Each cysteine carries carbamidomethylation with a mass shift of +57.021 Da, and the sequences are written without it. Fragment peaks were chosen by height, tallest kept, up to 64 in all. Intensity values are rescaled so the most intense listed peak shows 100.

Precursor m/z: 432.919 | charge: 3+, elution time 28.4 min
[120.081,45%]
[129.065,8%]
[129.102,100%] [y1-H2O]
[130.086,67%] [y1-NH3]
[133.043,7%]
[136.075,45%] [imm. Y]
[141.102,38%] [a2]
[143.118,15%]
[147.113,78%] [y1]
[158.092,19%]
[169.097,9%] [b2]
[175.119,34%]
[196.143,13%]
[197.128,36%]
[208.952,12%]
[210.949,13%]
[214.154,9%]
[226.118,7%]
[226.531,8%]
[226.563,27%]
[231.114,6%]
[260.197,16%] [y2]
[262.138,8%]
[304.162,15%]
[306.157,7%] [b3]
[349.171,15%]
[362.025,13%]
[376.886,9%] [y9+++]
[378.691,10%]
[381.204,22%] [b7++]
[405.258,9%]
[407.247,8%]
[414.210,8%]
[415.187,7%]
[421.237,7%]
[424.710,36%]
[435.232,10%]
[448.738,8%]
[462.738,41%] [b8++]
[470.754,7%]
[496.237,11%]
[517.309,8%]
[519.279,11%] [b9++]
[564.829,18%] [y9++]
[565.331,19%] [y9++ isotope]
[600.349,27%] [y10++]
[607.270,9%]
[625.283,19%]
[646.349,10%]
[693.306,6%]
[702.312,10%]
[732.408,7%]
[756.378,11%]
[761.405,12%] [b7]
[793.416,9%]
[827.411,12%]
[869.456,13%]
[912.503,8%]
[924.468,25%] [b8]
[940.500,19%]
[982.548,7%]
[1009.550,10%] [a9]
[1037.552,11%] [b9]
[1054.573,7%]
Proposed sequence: PAHVRAEYLLK
Estimated confidence: 99%
Molecular formula: C60H97N17O15
Calculated mass: 1295.7350 Da
Share of listed intensity explained: 49%
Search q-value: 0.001
Protein: L-glutamate gamma-semialdehyde dehydrogenase (Ferpe_1995, H9UEV0)
Precursor neutral mass: 1295.735 Da
Peptide ends: one end was not made by the enzyme
Order not shown by the fragments: V4-E7

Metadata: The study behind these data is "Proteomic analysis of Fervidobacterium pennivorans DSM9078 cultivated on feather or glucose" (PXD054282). Organism of origin: Fervidobacterium pennivorans DSM 9078. Sample details: strain: DSM 9078; genome: CP003260. The protease used was trypsin. The experiment used Orbitrap Exploris 480 as its mass spectrometer.